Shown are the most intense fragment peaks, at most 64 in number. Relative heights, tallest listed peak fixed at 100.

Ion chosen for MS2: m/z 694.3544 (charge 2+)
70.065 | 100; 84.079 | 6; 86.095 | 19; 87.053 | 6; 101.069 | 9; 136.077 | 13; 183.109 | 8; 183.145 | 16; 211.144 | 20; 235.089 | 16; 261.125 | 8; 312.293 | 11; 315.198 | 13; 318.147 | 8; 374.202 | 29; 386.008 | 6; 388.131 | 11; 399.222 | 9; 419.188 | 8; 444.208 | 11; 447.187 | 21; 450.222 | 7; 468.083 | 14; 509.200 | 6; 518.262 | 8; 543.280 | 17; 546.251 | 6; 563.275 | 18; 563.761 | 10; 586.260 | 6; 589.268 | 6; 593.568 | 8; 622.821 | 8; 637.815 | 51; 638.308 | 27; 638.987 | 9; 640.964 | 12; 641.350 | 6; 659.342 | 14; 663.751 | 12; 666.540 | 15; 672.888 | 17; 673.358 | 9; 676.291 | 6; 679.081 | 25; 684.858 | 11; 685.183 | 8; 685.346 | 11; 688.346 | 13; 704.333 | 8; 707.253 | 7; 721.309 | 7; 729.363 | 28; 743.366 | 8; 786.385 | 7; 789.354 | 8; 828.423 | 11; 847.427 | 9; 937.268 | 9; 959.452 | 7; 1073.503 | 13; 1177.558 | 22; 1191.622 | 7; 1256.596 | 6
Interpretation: IPYGEVWGGNPAK, 0.99
Molecular formula: C65H94N16O18
Share of listed intensity explained: 49%
Bonds covered: 8 of 12
From protein: Gamma carbonic anhydrase 1 (L484_026755, W9SCY1)
Peak annotations:
70.065: immonium P
637.815: y12++
374.202: b3
729.363: y7
1177.558: y11
447.187: int(PYGE)
211.144: b2
86.095: immonium L/I
543.280: y6
183.145: a2
659.342: b6
136.077: immonium Y
315.198: y3
1073.503: b10
828.423: y8
685.346: precursor-H2O++
959.452: b9
84.079: immonium K-NH3
546.251: int(PYGEV)
1256.596: y12-H2O

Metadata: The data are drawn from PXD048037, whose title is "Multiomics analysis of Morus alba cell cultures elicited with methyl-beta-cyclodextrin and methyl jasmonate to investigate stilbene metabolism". The material is from Morus alba. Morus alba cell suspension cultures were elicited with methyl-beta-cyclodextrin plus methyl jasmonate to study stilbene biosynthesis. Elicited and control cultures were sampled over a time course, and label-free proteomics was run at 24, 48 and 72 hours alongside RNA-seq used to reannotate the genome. Sample details: material: suspension culture cells; extract: total protein, phenol extraction, tryptic digest. Protein cleavage by trypsin. Mass spectrometer 6550 iFunnel Q-TOF LC/MS, fragmentation CID.